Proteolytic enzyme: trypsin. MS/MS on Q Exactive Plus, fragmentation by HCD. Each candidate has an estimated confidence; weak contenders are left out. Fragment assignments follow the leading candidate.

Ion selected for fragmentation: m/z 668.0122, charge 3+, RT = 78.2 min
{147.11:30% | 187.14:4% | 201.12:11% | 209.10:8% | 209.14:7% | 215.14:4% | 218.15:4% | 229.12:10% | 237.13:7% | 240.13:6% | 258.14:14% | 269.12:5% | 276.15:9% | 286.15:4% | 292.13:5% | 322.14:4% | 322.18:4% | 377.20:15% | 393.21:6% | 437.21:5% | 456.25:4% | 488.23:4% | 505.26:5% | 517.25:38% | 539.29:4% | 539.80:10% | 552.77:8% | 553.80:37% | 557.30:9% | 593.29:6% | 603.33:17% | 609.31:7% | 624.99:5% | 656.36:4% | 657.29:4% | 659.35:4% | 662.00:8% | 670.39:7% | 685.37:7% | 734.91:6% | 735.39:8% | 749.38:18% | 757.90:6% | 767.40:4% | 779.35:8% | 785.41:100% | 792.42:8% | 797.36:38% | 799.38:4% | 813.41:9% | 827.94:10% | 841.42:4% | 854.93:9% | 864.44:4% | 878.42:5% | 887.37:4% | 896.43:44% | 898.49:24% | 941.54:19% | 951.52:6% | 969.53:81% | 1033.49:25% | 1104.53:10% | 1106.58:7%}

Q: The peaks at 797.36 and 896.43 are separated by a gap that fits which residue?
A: It works out to 99.07, which fits valine (V) (residue mass 99.07).

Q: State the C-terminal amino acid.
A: Lysine, i.e. K.

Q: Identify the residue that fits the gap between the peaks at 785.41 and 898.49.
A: It works out to 113.08, which fits leucine or isoleucine (L/I) (residue mass 113.08).

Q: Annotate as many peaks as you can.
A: y1 +K = 147.11; y2 +E = 276.15; y3 +T = 377.20; y4 +Q = 505.26; y6 +EY = 797.36; y7 +V = 896.43; y8 +H = 1033.49; y8++ = 517.25; y9 +A = 1104.53; y9++ = 552.77; y10++ +I = 609.31; y16+++ = 624.99; b2 +ER = 286.15; b4 +GI = 456.25; b5 +T = 557.30; b6 +I = 670.39; b7 +N[Deamidated] = 785.41; b8 +I = 898.49; b9 +A = 969.53; b10++ +H = 553.80; b11++ +V = 603.33; b13++ +EY = 749.38; b14++ +Q = 813.41; y2-H2O = 258.14; y4-NH3 = 488.23; y6-H2O = 779.35; y7-H2O = 878.42; b2-NH3 = 269.12; b5-H2O = 539.29; b7-H2O = 767.40; b9-H2O = 951.52; b15-H2O++ = 854.93; a9 = 941.54; precursor-H2O+++ = 662.00; int(IT-CO) = 187.14; int(IN[Deamidated]-CO) = 201.12; int(AH) = 209.10; int(HV-CO) = 209.14; int(IT) = 215.14; int(IN[Deamidated]) = 229.12; int(HV) = 237.13; int(YQ) = 292.13; int(IAH) = 322.18; int(N[Deamidated]IAH) = 437.21

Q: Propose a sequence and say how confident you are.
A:
1. ERGITIN[Deamidated]IAHVEYQTEK (confidence 99%)